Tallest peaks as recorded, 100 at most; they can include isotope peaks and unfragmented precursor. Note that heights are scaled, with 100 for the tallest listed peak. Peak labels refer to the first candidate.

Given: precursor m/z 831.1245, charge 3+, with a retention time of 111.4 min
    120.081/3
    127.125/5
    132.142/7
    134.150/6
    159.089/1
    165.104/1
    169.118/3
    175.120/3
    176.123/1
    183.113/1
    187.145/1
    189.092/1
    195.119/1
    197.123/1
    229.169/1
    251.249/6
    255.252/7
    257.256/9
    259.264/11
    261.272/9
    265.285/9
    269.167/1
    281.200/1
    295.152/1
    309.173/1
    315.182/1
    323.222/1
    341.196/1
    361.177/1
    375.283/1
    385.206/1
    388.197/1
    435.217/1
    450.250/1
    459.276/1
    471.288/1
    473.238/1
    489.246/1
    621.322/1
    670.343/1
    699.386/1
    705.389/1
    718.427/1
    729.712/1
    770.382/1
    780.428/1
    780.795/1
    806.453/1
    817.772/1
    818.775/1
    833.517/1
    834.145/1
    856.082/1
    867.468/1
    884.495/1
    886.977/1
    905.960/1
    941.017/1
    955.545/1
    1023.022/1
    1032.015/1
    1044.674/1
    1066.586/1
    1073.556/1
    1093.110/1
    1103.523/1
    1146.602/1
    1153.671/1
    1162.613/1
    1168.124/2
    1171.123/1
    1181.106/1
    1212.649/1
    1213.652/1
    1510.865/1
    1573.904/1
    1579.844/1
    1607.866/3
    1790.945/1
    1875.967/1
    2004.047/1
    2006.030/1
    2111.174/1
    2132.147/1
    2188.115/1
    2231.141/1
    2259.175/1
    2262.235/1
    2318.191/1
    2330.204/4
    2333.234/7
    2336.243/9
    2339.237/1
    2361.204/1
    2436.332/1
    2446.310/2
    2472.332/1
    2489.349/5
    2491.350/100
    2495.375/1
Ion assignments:
175.120 y1 +R
884.495 y8
955.545 y9 +A
1153.671 y11 +VV
770.382 b4
1073.556 b6 +FR
621.322 b8²⁺ +PA
1607.866 b12
1875.967 b15 +PGN
2004.047 b16 +Q
471.288 y4-NH3
867.468 y8-NH3
2491.350 parent
120.081 F immonium
127.125 reporter
132.142 reporter
134.150 reporter
176.123 y1 iso1
Proposed sequence: (tmtpro)-FC(cam)GTFRPAPVVAPGNQVTLR (0.60); or anything else (0.40)
Neutral mass: 2490.352 Da

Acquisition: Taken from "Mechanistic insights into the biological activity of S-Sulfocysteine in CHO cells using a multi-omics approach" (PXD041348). The sample was obtained from Cricetulus griseus. Recorded for this sample: run type: fraction series; strain: CHO-K1 GS; material: cells; extract: tryptic peptides, high pH reversed-phase fraction; fraction: fraction 4. Digestion: trypsin. Instrument used: timsTOF Pro.